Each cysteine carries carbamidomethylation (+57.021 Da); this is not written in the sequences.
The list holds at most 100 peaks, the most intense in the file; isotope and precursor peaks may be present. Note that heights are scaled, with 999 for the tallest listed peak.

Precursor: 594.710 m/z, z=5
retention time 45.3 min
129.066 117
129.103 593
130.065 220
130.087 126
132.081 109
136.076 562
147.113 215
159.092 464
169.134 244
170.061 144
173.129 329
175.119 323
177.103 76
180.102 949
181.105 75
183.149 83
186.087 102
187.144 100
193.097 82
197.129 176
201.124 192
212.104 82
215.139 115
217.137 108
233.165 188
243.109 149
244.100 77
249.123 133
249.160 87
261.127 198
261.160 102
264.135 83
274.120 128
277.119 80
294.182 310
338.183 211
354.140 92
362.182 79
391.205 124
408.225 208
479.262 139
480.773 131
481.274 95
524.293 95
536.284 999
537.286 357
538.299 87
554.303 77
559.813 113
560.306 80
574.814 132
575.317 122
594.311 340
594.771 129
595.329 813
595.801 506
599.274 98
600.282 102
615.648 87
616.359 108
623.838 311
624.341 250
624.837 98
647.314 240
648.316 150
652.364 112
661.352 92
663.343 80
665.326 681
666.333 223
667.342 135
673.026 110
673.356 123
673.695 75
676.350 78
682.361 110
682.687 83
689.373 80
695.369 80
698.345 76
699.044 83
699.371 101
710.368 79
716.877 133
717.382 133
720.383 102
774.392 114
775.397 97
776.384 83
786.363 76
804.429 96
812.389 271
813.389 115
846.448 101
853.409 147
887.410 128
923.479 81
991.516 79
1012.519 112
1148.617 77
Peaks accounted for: 147.113 is y1 | 294.182 is y2 | 408.225 is y3 | 479.262 is y4 | 536.284 is y5 | 665.326 is y6 | 812.389 is y7 | 1012.519 is y9 | 261.127 is b2 | 615.648 is b15^3 | 129.103 is y1-H2O | 130.087 is y1-NH3 | 647.314 is y6-H2O | 554.303 is y10-H2O^2 | 197.129 is b2-CH4SO | 243.109 is int GAN | 537.286 is y5 iso1 | 648.316 is y6-H2O iso1 | 666.333 is y6 iso1 | 667.342 is y6 iso2 | 813.389 is y7 iso1
Top candidate: LM[+15.9949]SFRPIKM[+15.9949]DAQEHKISLFEGANFK
P(correct): 0.98
Mods: oxidation on M2 and oxidation on M9; Elemental formula: C133H209N35O38S2; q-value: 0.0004; Neutral mass: 2968.514 Da; Order taken from the database: L1-M2, S3-K15, S17-L18

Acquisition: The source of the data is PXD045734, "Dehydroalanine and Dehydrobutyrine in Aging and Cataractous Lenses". Biological source: Homo sapiens. Conditions of this sample: material: lens fiber cells; extract: urea-soluble fraction; lens region: inner nucleus. Peptides were produced with trypsin as the protease. Instrument: Q Exactive; fragmentation: HCD.